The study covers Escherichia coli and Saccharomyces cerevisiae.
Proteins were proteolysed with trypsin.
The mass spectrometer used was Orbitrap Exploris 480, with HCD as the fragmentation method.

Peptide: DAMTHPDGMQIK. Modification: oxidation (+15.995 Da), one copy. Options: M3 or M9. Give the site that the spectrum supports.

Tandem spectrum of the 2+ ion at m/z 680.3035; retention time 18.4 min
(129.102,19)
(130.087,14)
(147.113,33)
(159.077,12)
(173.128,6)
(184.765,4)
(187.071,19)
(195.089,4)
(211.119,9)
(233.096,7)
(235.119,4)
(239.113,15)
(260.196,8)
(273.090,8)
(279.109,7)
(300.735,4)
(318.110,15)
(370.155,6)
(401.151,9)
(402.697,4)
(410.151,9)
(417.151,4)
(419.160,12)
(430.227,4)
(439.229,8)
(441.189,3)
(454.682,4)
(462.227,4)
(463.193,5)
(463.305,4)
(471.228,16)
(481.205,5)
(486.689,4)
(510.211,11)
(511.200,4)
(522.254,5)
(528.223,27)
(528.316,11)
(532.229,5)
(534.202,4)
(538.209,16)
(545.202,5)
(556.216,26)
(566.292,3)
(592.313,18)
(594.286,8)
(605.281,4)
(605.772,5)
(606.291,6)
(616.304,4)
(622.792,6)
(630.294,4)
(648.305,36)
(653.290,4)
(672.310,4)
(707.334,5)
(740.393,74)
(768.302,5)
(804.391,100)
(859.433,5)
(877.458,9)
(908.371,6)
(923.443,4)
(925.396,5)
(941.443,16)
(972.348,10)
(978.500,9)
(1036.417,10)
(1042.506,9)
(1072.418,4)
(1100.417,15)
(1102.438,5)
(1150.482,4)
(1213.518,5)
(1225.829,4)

The site is M9, that is, DAMTHPDGM(+15.99)QIK. b5 at 556.216, y5 at 592.313 and y7 at 804.391 can be matched with the modification on M9, but not with it on M3.

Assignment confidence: very high
Ions assigned:
- y1-H2O, 129.10
- y1-NH3, 130.09
- y1, 147.11
- a2, 159.08
- b2, 187.07
- int TH-CO, 211.12
- int MT, 233.10
- int HP, 235.12
- int TH, 239.11
- y2, 260.20
- b3, 318.11
- int MTH, 370.16
- b4-H2O, 401.15
- y7++, 402.70
- b4, 419.16
- y8-CH4SO++, 439.23
- int AMTH, 441.19
- y8-H2O++, 462.23
- y8++, 471.23
- b9++, 486.69
- a5, 528.22
- y5-CH4SO, 528.32
- b5-H2O, 538.21
- int PDGM(+15.99)Q, 545.20
- b5, 556.22
- y5, 592.31
- y11++, 622.79
- prec-CH4SO++, 648.31
- y6, 707.33
- y7-CH4SO, 740.39
- b7, 768.30
- y7, 804.39
- y8-H2O, 923.44
- y8, 941.44
- b9, 972.35
- y9-CH4SO, 978.50
- b10-CH4SO, 1036.42
- y9, 1042.51
- a10, 1072.42
- b10, 1100.42
- b11, 1213.52